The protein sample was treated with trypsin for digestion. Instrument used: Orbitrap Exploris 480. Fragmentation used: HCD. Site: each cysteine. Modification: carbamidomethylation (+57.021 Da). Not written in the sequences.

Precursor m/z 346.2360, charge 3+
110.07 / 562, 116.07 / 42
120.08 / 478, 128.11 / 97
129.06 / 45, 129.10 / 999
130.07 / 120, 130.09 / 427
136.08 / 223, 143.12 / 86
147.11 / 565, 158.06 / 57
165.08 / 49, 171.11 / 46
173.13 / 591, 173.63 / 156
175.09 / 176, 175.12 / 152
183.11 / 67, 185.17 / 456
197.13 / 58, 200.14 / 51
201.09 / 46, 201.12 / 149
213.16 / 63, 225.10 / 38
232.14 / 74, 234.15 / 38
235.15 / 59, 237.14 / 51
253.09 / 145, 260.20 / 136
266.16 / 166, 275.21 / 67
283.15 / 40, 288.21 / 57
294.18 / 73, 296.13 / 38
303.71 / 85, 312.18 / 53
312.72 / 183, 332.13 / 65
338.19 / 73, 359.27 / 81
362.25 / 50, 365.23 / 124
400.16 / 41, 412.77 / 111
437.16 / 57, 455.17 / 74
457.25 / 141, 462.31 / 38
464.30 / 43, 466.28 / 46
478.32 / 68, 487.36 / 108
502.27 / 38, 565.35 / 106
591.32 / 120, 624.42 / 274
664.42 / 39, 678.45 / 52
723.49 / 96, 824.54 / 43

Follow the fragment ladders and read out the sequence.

Precursor: m/z 346.2360; charge: 3+; neutral mass: 1035.686 Da.

The y series goes from the C-terminus, and its starting value is water plus a proton (19.018):
y1 147.11: +128.09 = K
y2 260.20: +113.09 = L/I
y3 359.27: +99.07 = V
y4 487.36: +128.09 = K
y5 624.42: +137.06 = H
y6 723.49: +99.07 = V
y7 824.54: +101.05 = T
MH+ - last y ion: 212.15 = perhaps L/I + V (order unknown)

Reading, N- to C-terminus: <212.15>TVHKVLK (unresolved stretches are given as masses). L is written for L/I.

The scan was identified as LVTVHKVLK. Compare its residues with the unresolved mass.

- LV: calculated 212.152, observed 212.15
Peptide mass: 1035.680 Da (calculated).

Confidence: high
Explained peaks: 129.10 (y1-H2O), 147.11 (y1), 110.07 (H immonium), 185.17 (a2), 130.09 (y1-NH3), 624.42 (y5), 312.72 (y5^2), 260.20 (y2), 365.23 (int. VHK), 412.77 (y7^2), 487.36 (y4), 723.49 (y6), 359.27 (y3), 338.19 (int. TVH), 213.16 (b2), 362.25 (y6^2), 466.28 (int. TVHK), 824.54 (y7), 464.30 (int. VHKV), 462.31 (y8^2)